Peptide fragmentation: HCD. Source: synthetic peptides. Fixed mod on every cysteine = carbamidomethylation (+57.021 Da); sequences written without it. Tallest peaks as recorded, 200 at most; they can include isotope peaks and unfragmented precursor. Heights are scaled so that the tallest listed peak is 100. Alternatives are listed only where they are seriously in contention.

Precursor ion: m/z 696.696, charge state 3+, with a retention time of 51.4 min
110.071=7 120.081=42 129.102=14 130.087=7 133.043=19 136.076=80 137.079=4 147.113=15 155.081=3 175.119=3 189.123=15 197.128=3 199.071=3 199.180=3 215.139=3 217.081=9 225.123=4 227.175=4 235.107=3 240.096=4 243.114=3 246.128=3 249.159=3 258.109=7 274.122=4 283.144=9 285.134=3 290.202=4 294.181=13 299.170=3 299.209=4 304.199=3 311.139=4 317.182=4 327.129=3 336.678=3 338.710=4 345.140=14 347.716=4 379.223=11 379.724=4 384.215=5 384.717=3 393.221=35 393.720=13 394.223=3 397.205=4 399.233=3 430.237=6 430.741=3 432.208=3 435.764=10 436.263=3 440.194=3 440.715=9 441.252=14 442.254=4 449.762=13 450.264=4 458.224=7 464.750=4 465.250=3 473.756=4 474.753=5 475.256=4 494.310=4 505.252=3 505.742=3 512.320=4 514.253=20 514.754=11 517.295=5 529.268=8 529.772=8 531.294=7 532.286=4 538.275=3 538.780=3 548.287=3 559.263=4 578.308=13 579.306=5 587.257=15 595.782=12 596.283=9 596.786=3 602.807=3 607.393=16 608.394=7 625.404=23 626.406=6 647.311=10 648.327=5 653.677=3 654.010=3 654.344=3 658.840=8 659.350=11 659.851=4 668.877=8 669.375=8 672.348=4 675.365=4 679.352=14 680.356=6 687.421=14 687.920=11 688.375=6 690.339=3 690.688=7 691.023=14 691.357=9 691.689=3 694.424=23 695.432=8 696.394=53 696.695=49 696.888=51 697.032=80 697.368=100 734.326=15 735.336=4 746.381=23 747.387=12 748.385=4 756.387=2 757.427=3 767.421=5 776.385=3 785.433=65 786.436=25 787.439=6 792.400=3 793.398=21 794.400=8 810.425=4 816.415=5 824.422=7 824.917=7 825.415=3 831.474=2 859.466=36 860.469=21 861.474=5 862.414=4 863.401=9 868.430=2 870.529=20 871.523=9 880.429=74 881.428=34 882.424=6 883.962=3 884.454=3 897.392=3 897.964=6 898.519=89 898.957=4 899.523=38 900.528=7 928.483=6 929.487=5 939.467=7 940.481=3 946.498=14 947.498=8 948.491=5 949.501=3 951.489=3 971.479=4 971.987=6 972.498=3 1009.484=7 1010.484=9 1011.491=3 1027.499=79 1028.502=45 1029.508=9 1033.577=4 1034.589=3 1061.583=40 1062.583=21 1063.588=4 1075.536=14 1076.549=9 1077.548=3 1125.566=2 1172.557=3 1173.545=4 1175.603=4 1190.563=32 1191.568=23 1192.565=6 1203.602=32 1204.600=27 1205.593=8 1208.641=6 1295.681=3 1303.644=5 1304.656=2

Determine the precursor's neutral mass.
Mass (neutral) 2087.066 Da, computed as (m/z − 1.00728) × 3.

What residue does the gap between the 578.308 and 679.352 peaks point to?
Gap of 101.044 observed, consistent with residue mass 101.048 for threonine (T).

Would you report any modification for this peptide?
No modifications to list.

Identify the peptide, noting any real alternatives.
ELRLICIYFSNTHFFK (very high, 99%)

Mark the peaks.
110.071 = imm H, 120.081 = imm F, 129.102 = y1-H2O, 130.087 = y1-NH3, 133.043 = imm C(cam), 136.076 = imm Y, 137.079 = imm Y isotope, 147.113 = y1, 199.180 = int(LI-CO), 215.139 = a2, 225.123 = b2-H2O, 227.175 = int(LI), 235.107 = int(FS), 246.128 = int(IC-CO), 274.122 = int(IC), 283.144 = int(YF-CO), 285.134 = int(HF), 294.181 = y2, 304.199 = b5-H2O++, 311.139 = int(YF), 384.215 = b6-H2O++, 384.717 = b6-H2O++ isotope, 393.221 = b6++, 393.720 = b6++ isotope, 394.223 = b6++ 2nd isotope, 397.205 = y6++, 399.233 = b3, 432.208 = y7-NH3++, 440.715 = y7++, 441.252 = y3, 442.254 = y3 isotope, 449.762 = b7++, 450.264 = b7++ isotope, 494.310 = b4-H2O, 505.252 = y8-H2O++, 505.742 = y8-NH3++, 512.320 = b4, 514.253 = y8++, 514.754 = y8++ isotope, 531.294 = b8++, 578.308 = y4, 595.782 = y9++, 596.283 = y9++ isotope, 596.786 = y9++ 2nd isotope, 607.393 = b5-H2O, 608.394 = b5-H2O isotope, 625.404 = b5, 626.406 = b5 isotope, 653.677 = y15+++, 654.010 = y15+++ isotope, 654.344 = y15+++ 2nd isotope, 679.352 = y5, 680.356 = y5 isotope, 690.688 = precursor-H2O+++, 691.023 = precursor-NH3+++, 691.357 = precursor-NH3+++ isotope, 691.689 = precursor-NH3+++ 2nd isotope, 696.695 = precursor+++, 697.032 = precursor+++ isotope, 697.368 = precursor+++ 2nd isotope, 767.421 = b6-H2O, 785.433 = b6, 786.436 = b6 isotope, 787.439 = b6 2nd isotope, 793.398 = y6, 794.400 = y6 isotope, 824.422 = b13++, 824.917 = b13++ isotope, 825.415 = b13++ 2nd isotope, 862.414 = y7-H2O, 863.401 = y7-NH3, 870.529 = a7, 880.429 = y7, 881.428 = y7 isotope, 882.424 = y7 2nd isotope, 897.964 = b14++, 898.519 = b7, 899.523 = b7 isotope, 900.528 = b7 2nd isotope, 971.479 = b15++, 971.987 = b15++ isotope, 1009.484 = y8-H2O, 1010.484 = y8-NH3, 1011.491 = y8-NH3 isotope, 1027.499 = y8, 1028.502 = y8 isotope, 1029.508 = y8 2nd isotope, 1061.583 = b8, 1062.583 = b8 isotope, 1063.588 = b8 2nd isotope, 1172.557 = y9-H2O, 1173.545 = y9-NH3, 1190.563 = y9, 1191.568 = y9 isotope, 1192.565 = y9 2nd isotope, 1208.641 = b9, 1295.681 = b10, 1303.644 = y10, 1304.656 = y10 isotope